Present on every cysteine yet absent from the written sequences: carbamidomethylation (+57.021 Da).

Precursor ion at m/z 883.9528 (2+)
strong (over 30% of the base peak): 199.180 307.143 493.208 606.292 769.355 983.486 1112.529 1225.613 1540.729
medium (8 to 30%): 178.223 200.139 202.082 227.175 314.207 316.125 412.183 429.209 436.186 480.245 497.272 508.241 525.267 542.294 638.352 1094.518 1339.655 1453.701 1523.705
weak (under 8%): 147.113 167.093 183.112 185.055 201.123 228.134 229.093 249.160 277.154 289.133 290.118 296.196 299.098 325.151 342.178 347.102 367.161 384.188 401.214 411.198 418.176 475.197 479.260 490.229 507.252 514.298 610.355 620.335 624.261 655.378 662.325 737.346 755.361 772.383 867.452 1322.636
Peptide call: LLSNNLETIYLGECK (very strong)
Elemental formula: C77H127N19O26S; Calculated monoisotopic mass: 1765.8920 Da; Mass error: -0.6 ppm; Explained intensity: 85%; Neutral mass: 1765.891 Da; Residues whose order the peaks leave open: T8-I9
Ion assignments:
147.11 y1
307.14 y2
436.19 y3
493.21 y4
606.29 y5
769.36 y6
983.49 y8
1112.53 y9
1225.61 y10
1339.66 y11
1453.70 y12
1540.73 y13
227.18 b2
314.21 b3
542.29 b5
655.38 b6
289.13 y2-H2O
290.12 y2-NH3
418.18 y3-H2O
475.20 y4-H2O
1094.52 y9-H2O
1322.64 y11-NH3
1523.71 y13-NH3
296.20 b3-H2O
525.27 b5-NH3
638.35 b6-NH3
867.45 b8-H2O
199.18 a2
514.30 a5
183.11 int(LS-H2O)
200.14 int(NL-CO)
201.12 int(LS)
202.08 int(SN)
228.13 int(NL)
229.09 int(NN)
249.16 int(IY-CO)
277.15 int(IY)
316.13 int(SNN)
342.18 int(NNL)
347.10 int(GEC)
429.21 int(LSNN)
507.25 int(ETIY)

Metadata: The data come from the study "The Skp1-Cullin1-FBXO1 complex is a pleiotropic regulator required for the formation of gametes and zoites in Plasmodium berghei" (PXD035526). Sample: Plasmodium berghei anka. Conditions of this sample: strain: ANKA; extract: anti-HA co-immunoprecipitation.